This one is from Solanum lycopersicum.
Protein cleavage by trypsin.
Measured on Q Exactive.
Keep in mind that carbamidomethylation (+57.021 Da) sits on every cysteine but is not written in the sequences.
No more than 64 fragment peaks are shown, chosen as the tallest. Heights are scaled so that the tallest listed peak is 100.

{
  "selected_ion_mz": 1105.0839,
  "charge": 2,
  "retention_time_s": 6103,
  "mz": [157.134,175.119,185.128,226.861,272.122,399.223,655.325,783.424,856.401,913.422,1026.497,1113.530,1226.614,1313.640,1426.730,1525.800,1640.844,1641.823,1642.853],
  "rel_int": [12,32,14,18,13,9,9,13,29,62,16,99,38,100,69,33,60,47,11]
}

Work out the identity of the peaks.
y1 +R at 175.119 | y5 at 655.325 | y8 +GGS at 856.401 | y9 +G at 913.422 | y10 +L at 1026.497 | y11 +S at 1113.530 | y12 +L at 1226.614 | y13 +S at 1313.640 | y14 +L at 1426.730 | y15 +V at 1525.800 | y16 +D at 1640.844 | b2 +AI at 185.128 | b8 at 783.424 | a2 at 157.134 | DGV internal at 272.122 | ILDG internal at 399.223

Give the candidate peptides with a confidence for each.
AILDGVDVLSLSLGGGSGPYYR [0.99]

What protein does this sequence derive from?
Subtilisin-like protease (LOC101251304, A0A3Q7H8H1), residues 294 to 315.

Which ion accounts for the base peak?
That peak, m/z 1313.640, is y13: the last 13 residues (SLSLGGGSGPYYR), charge 1+.